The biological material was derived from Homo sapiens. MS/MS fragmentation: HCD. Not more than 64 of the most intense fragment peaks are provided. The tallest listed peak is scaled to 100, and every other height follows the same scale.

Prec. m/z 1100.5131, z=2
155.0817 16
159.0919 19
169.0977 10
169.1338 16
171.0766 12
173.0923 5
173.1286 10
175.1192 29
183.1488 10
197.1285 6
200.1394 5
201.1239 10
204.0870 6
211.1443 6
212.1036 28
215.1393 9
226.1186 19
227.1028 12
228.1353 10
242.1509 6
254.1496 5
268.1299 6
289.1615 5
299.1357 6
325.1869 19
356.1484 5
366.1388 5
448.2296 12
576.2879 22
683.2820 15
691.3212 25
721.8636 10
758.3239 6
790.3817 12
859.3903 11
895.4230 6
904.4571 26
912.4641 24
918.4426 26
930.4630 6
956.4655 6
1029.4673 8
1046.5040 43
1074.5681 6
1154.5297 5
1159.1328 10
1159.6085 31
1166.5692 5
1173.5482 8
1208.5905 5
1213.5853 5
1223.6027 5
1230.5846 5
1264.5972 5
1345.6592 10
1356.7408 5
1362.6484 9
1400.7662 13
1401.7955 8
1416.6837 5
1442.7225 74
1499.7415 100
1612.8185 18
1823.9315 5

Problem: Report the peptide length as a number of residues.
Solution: 18 residues.

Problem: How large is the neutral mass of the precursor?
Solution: Result 2199.012 Da; calc: (m/z − 1.00728) × 2.

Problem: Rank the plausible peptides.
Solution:
  EC(cam)SPNLGPWIQQVDQSWR (99%)

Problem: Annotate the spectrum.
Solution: 155.0817 is int. GP; 159.0919 is immonium W; 175.1192 is y1; 200.1394 is int. NL-CO; 212.1036 is int. PN; 228.1353 is int. NL; 242.1509 is int. IQ; 299.1357 is int. SPN; 325.1869 is int. PNL; 448.2296 is y3; 576.2879 is y4; 683.2820 is b6-H2O; 691.3212 is y5; 721.8636 is y11^2; 758.3239 is b7; 790.3817 is y6; 912.4641 is y15^2; 918.4426 is y7; 1029.4673 is y8-NH3; 1046.5040 is y8; 1154.5297 is b10; 1159.6085 is y9; 1264.5972 is b11-H2O; 1345.6592 is y10; 1442.7225 is y11; 1499.7415 is y12; 1612.8185 is y13; 1823.9315 is y15

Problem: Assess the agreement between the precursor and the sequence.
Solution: Compared with the calculated m/z (1100.5156), the error amounts to -2.3 ppm.

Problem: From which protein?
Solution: Folate receptor alpha (FOLR1, P15328), residues 108 to 125.

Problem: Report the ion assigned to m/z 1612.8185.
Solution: That peak, m/z 1612.8185, is y13: the last 13 residues (LGPWIQQVDQSWR), charge 1+.

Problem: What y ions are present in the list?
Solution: y1, y3, y4, y5, y6, y7, y8, y9, y10, y11, y12, y13 and y15.